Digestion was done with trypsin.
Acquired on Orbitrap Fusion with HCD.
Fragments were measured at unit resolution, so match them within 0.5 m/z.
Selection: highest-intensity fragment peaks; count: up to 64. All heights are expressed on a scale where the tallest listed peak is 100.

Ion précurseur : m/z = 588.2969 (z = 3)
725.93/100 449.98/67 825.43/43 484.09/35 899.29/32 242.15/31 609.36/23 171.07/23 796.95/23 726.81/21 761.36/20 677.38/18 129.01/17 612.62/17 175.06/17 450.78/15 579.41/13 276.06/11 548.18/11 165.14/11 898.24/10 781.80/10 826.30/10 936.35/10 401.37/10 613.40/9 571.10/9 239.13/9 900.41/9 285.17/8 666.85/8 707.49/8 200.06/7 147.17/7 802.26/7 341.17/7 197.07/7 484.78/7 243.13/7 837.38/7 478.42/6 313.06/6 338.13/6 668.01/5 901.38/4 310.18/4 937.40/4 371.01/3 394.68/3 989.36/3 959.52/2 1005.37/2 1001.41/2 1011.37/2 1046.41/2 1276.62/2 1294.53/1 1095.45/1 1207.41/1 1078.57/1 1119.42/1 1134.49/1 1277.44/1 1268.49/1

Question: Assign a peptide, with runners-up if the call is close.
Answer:
* LGAAPEEESAYVAGSRR - 0.99

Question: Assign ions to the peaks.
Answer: 171.07 [b2+] | 175.06 [y1+] | 242.15 [b3+] | 285.17 [a4+] | 313.06 [b4+] | 484.09 [y9++] | 548.18 [y10++] | 609.36 [b12++] | 612.62 [y11++] | 677.38 [y12++] | 725.93 [y13++] | 761.36 [y14++] | 796.95 [y15++] | 825.43 [y16++] | 1095.45 [y10+]

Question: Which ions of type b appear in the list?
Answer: b2, b3, b4 and b12.